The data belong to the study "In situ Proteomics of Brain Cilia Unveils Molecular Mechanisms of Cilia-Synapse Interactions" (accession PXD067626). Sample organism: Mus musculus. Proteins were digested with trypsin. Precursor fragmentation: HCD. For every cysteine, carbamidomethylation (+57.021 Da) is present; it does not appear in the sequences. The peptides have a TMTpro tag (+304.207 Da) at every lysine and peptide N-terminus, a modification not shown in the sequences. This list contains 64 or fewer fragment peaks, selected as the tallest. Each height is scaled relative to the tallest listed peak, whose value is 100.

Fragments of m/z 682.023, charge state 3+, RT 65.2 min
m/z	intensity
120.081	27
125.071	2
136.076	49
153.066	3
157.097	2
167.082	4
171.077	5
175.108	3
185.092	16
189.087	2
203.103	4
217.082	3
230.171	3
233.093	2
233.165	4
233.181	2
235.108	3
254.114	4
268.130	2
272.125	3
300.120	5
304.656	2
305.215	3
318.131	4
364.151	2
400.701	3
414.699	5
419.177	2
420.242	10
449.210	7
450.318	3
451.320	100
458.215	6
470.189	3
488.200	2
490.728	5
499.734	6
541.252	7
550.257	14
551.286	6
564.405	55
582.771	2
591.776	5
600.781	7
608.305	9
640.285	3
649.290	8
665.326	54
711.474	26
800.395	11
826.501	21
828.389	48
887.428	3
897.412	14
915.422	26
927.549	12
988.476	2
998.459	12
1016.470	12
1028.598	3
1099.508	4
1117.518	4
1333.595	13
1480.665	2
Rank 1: DMGGYSTTTDFIK (prob. 99%)
Monoisotopic mass: 2043.0480 Da
Matched intensity: 82%
Cleavages seen: 12 of 12
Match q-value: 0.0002
Species: Mus musculus
Precursor neutral mass: 2043.047 Da
Peak labels:
  451.320 y1
  564.405 y2
  665.326 b4
  136.076 immonium Y
  828.389 b5
  120.081 immonium F
  711.474 y3
  915.422 b6
  826.501 y4
  185.092 internal TT-H2O
  897.412 b6-H2O
  1333.595 b10
  998.459 b7-H2O
  927.549 y5
  1016.470 b7
  800.395 a5
  420.242 b1
  608.305 b3
  551.286 b2
  300.120 internal TTD-H2O
  171.077 internal ST-H2O
  203.103 internal TT
  318.131 internal TTD
  1099.508 b8-H2O
  1117.518 b8
  217.082 internal TD
  305.215 tag ion
  1028.598 y6
  175.108 internal TT-CO
  887.428 a6
  364.151 internal TDF
  189.087 internal ST
  1480.665 b11
  988.476 a7
  419.177 internal TTTD